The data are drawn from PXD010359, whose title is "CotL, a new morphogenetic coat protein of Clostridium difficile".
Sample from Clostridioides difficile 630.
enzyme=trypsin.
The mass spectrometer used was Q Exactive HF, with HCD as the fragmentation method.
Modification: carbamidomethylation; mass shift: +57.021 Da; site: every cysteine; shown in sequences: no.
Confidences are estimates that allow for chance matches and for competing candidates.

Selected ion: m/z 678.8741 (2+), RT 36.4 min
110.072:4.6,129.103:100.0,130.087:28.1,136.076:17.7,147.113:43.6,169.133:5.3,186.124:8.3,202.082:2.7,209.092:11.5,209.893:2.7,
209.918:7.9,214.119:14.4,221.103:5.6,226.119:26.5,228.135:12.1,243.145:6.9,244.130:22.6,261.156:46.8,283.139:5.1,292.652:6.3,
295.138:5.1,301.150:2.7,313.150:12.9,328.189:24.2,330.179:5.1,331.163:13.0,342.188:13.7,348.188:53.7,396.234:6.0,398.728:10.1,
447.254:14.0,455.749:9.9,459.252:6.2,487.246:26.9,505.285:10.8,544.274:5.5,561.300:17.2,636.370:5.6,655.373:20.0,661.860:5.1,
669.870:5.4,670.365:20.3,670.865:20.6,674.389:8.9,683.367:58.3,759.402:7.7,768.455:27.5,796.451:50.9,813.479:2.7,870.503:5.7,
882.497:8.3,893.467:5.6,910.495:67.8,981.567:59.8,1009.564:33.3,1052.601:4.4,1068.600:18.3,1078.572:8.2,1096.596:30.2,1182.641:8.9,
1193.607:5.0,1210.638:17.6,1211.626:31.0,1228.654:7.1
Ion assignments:
* 147.113 = y1+
* 261.156 = y2+
* 348.188 = y3+
* 447.254 = y4+
* 561.300 = y5+
* 674.389 = y6+
* 870.503 = y8+
* 487.246 = b4+
* 683.367 = b6+
* 342.188 = b6++
* 796.451 = b7+
* 398.728 = b7++
* 910.495 = b8+
* 455.749 = b8++
* 1009.564 = b9+
* 505.285 = b9++
* 1096.596 = b10+
* 1210.638 = b11+
* 129.103 = y1-H2O+
* 130.087 = y1-NH3+
* 243.145 = y2-H2O+
* 244.130 = y2-NH3+
* 330.179 = y3-H2O+
* 331.163 = y3-NH3+
* 1182.641 = y11-H2O+
* 893.467 = b8-NH3+
* 1193.607 = b11-NH3+
* 459.252 = a4+
* 655.373 = a6+
* 768.455 = a7+
* 882.497 = a8+
* 981.567 = a9+
* 1068.600 = a10+
* 669.870 = p-H2O++
* 670.365 = p-NH3++
* 186.124 = int(NV-CO)
* 202.082 = int(SN)
* 214.119 = int(NV)
* 228.135 = int(IN)
* 283.139 = int(NVS-H2O)
* 301.150 = int(NVS)
* 670.865 = p-NH3++ M+1
Possible peptides:
* RIGCPVINVSNK [99%]
Modified residues: only the fixed ones; Elemental formula: C57H101N19O17S; Precursor error: -0.5 ppm; Share of listed intensity explained: 82%; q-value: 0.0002; Protein: Putative pyruvate, phosphate dikinase regulatory protein (CD630_24110, Q181Z6); Location: 243-254; Neutral mass: 1355.734 Da; Residues whose order the peaks leave open: R1-C4, P5-V6